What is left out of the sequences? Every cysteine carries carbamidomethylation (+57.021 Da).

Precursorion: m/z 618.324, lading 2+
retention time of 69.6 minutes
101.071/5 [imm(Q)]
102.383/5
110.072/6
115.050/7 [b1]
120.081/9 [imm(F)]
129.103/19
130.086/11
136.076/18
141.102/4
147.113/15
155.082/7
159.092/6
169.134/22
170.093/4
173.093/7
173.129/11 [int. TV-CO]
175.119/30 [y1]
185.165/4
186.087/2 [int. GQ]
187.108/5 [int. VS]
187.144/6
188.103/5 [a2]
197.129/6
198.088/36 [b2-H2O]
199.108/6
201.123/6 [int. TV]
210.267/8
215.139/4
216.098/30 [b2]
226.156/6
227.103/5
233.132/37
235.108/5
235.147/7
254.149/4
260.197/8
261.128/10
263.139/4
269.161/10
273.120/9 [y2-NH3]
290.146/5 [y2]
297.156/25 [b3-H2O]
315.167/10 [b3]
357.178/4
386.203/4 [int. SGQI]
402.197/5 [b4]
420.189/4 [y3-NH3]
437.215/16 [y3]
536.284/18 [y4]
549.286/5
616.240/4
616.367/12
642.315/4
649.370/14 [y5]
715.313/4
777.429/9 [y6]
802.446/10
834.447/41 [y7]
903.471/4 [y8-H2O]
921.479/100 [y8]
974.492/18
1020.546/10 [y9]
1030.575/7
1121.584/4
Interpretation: [Carbamyl]-ATVSGQIVFDR [85%]
PTMs: carbamylation on the N-terminus; Formula: C53H86N16O18; Monoisotopic mass: 1234.6306 Da; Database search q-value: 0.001

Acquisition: Origin (species): Clostridioides difficile 630. The sample: strain: 630; material: spores; extract: total spore proteins, urea 8 M. Protease: trypsin. Instrument used: Q Exactive HF. Fragmentation used: HCD.